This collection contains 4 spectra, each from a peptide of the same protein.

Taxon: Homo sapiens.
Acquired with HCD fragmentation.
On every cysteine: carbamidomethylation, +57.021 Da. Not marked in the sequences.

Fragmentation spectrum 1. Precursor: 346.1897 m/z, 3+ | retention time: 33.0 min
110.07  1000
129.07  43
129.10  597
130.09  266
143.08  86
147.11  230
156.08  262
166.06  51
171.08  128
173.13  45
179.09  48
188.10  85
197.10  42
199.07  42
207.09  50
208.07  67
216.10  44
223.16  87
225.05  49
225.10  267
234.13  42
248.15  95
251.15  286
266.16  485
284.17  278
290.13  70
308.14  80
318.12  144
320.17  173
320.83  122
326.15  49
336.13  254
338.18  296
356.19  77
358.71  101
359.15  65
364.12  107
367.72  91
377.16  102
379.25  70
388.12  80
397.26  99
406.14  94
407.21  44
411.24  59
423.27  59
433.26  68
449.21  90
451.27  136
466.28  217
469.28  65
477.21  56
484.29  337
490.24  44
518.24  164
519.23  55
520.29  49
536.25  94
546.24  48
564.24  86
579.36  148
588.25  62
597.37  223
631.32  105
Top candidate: NTSHLSIHK
Certainty: 99%
Labelled peaks:
m/z 110.07: imm. H
m/z 129.10: y1-18
m/z 130.09: y1-17
m/z 147.11: y1
m/z 188.10: a2
m/z 199.07: b2-17
m/z 216.10: b2
m/z 266.16: y2-18
m/z 284.17: y2
m/z 308.14: int(TSH-18)
m/z 320.17: int(SHL-18)
m/z 326.15: int(TSH)
m/z 338.18: int(SHL)
m/z 358.71: y6-18^2
m/z 367.72: y6^2
m/z 379.25: y3-18
m/z 397.26: y3
m/z 411.24: y7^2
m/z 451.27: int(HLSI)
m/z 466.28: y4-18
m/z 484.29: y4
m/z 536.25: b5-17
m/z 579.36: y5-18
m/z 597.37: y5

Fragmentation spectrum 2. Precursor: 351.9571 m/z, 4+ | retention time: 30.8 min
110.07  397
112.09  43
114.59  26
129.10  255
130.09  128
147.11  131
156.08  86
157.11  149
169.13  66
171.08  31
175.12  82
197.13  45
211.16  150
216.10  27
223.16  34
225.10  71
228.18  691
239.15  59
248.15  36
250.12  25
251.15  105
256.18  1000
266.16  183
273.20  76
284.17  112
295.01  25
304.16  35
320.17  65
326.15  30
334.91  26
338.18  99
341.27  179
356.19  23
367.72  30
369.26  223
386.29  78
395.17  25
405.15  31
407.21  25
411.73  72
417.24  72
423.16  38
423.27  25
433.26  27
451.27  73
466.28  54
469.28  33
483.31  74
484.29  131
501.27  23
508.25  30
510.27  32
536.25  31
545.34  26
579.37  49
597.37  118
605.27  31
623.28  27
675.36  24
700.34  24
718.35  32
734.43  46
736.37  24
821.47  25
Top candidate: RVINTSHLSIHK
Certainty: 99%
Labelled peaks:
m/z 110.07: imm. H
m/z 112.09: imm. R-17
m/z 129.10: y1-18
m/z 130.09: y1-17
m/z 147.11: y1
m/z 216.10: int(NT)
m/z 223.16: int(HL-28)
m/z 225.10: int(SH)
m/z 228.18: a2
m/z 239.15: b2-17
m/z 251.15: int(HL)
m/z 256.18: b2
m/z 266.16: y2-18
m/z 284.17: y2
m/z 320.17: int(SHL-18)
m/z 326.15: int(TSH)
m/z 338.18: int(SHL)
m/z 341.27: a3
m/z 367.72: y6^2
m/z 369.26: b3
m/z 451.27: int(HLSI)
m/z 466.28: b4-17
m/z 483.31: b4
m/z 484.29: y4
m/z 510.27: y9-17^2
m/z 579.37: y5-18
m/z 597.37: y5
m/z 734.43: y6
m/z 821.47: y7

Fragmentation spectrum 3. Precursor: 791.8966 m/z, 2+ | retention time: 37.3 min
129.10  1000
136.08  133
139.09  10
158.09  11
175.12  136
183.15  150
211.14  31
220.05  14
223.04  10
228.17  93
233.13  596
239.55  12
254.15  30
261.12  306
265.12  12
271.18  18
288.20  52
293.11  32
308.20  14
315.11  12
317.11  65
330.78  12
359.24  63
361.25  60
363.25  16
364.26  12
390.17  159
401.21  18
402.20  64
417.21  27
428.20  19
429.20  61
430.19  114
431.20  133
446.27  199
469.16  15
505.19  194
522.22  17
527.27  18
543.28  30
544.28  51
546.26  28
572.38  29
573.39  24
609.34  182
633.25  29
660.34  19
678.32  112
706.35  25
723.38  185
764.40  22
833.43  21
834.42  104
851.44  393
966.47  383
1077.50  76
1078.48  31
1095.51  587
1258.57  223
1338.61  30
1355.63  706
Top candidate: VKPYEDQNYSALR
Certainty: 99%
Labelled peaks:
m/z 136.08: imm. Y
m/z 158.09: y1-17
m/z 175.12: y1
m/z 211.14: b2-17
m/z 228.17: b2
m/z 233.13: int(PY-28)
m/z 261.12: int(PY)
m/z 265.12: int(YE-28)
m/z 271.18: y2-17
m/z 288.20: y2
m/z 293.11: int(YE)
m/z 308.20: b3-17
m/z 359.24: y3
m/z 390.17: int(PYE)
m/z 417.21: y7-18^2
m/z 446.27: y4
m/z 505.19: int(PYED)
m/z 609.34: y5
m/z 633.25: int(PYEDQ)
m/z 678.32: y11^2
m/z 706.35: y6-17
m/z 723.38: y6
m/z 833.43: y7-18
m/z 834.42: y7-17
m/z 851.44: y7
m/z 966.47: y8
m/z 1077.50: y9-18
m/z 1078.48: y9-17
m/z 1095.51: y9
m/z 1258.57: y10
m/z 1338.61: y11-17
m/z 1355.63: y11

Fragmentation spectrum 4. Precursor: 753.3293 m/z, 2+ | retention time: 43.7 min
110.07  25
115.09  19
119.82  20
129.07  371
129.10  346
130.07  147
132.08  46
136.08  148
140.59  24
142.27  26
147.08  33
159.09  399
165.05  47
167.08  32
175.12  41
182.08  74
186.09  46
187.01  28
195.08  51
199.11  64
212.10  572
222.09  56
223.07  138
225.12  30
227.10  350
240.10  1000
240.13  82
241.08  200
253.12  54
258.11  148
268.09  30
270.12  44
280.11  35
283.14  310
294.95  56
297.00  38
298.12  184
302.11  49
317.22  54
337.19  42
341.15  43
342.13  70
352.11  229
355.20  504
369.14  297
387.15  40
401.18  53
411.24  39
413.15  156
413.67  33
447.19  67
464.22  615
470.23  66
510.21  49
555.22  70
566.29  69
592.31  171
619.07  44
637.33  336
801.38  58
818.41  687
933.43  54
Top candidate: EQEWDPEKPNAY
Certainty: 99%
Labelled peaks:
m/z 136.08: imm. Y
m/z 159.09: imm. W
m/z 182.08: y1
m/z 186.09: int(NA)
m/z 199.11: int(PE-28)
m/z 212.10: int(PN)
m/z 227.10: int(PE)
m/z 240.10: b2-18
m/z 241.08: b2-17
m/z 253.12: y2
m/z 258.11: b2
m/z 283.14: int(PNA)
m/z 302.11: int(WD)
m/z 337.19: int(PEK-18)
m/z 342.13: int(DPE)
m/z 355.20: int(PEK)
m/z 369.14: b3-18
m/z 387.15: b3
m/z 411.24: int(KPNA)
m/z 447.19: y4-17
m/z 464.22: y4
m/z 470.23: int(DPEK)
m/z 555.22: b4-18
m/z 566.29: int(PEKPN)
m/z 592.31: y5
m/z 637.33: int(PEKPNA)
m/z 801.38: y7-17
m/z 818.41: y7
m/z 933.43: y8

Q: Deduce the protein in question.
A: Calpain-5 (CAPN5, O15484).

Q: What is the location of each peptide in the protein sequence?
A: VKPYEDQNYSALR (5-17), EQEWDPEKPNAY (106-117), RVINTSHLSIHK (341-352), NTSHLSIHK (344-352).

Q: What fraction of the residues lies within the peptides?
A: That is 37 of 640 residues, so 6%.